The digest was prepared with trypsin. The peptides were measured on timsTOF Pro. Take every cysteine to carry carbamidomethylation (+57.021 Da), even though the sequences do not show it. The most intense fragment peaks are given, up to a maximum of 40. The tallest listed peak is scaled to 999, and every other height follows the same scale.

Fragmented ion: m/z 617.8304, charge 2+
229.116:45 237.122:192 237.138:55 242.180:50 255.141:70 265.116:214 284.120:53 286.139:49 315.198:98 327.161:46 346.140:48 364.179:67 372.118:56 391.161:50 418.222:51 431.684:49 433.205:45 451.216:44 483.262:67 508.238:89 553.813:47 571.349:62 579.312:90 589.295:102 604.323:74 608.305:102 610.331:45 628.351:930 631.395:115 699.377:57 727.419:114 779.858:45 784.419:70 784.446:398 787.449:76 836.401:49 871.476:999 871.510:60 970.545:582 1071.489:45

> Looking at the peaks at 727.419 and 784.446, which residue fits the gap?
The gap comes to 57.027. The residue that fits is glycine (G), residue mass 57.021.

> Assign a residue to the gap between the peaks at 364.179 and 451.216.
The peaks are 87.037 apart, matching serine (S) with residue mass 87.032.

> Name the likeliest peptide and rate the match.
TYVSGVPVWAR
Confidence in the match: 0.99

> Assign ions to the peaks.
237.122 a2; 265.116 b2; 364.179 b3; 433.205 b4-18; 451.216 b4; 508.238 b5; 589.295 b6-18; 628.351 y5; 727.419 y6; 784.446 y7; 871.476 y8; 970.545 y9

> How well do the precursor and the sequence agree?
Theory gives m/z 617.8326; the error is then -3.5 ppm.

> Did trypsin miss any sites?
No.

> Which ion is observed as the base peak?
Peak at m/z 871.476, assigned y8: the last 8 residues (SGVPVWAR), charge 1+.

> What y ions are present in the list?
y5, y6, y7, y8 and y9.